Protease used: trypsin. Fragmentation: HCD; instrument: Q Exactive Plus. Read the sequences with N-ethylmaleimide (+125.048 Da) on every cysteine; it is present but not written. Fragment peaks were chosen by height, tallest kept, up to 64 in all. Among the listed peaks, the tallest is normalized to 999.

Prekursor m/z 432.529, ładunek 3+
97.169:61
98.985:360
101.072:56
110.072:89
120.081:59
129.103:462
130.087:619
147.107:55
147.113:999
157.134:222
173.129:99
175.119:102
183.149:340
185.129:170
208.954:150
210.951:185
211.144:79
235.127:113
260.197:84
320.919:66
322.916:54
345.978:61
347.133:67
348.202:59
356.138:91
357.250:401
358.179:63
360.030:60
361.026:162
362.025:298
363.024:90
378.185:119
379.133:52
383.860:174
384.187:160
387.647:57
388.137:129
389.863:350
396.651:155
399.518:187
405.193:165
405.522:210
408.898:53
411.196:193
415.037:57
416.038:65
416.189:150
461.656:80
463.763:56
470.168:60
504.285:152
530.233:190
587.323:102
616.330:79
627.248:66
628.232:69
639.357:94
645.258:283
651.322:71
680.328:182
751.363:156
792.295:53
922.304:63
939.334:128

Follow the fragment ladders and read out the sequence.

With a charge of 3+, the precursor at m/z 432.529 amounts to 1294.565 Da as a neutral molecule.

Series: y; read from: C-terminus; start: water plus a proton (19.018):
y1 147.113: +128.095 = K
y2 260.197: +113.084 = L/I
y3 357.250: +97.053 = P
y4 504.285: +147.035 = M(+15.99)
y5 651.322: +147.037 = M(+15.99)
From the last y ion to the whole peptide (MH+): 644.25 = an unassigned stretch

The b ladder begins at 1.007 (a proton) and is read from the N-terminus:
b ion 416.189: +415.182 = an unassigned stretch
b ion 530.233: +114.044 = N
b ion 645.258: +115.025 = D
b ion 792.295: +147.037 = M(+15.99)
b ion 939.334: +147.039 = M(+15.99)
Mass difference, last b ion to MH+ minus H2O: 338.23 = an unassigned stretch

Combined: [gap 415.182]NDM[Oxidation]M[Oxidation]PLK. These steps give only the mass of each gap. Read L as L or I.

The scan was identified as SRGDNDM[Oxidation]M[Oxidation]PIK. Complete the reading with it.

SRGD accounts for the 415.182 gap (calc. 415.182).
Whole peptide: calculated 1294.565 Da, measured 1294.565.

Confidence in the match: high, 99%
Explained peaks:
y1 147.113
y2 260.197
y3 357.250
y4 504.285
y5 651.322
b4 416.189
b5 530.233
b6 645.258
b7 792.295
b7++ 396.651
b8 939.334
b8++ 470.168
y1-H2O 129.103
y1-NH3 130.087
y5-CH4SO 587.323
b6-H2O 627.248
b6-NH3 628.232
b7-H2O++ 387.647
b7-NH3++ 388.137
b8-NH3 922.304
b8-NH3++ 461.656
prec-CH4SO+++ 411.196
int(M[Oxidation]PI) 358.179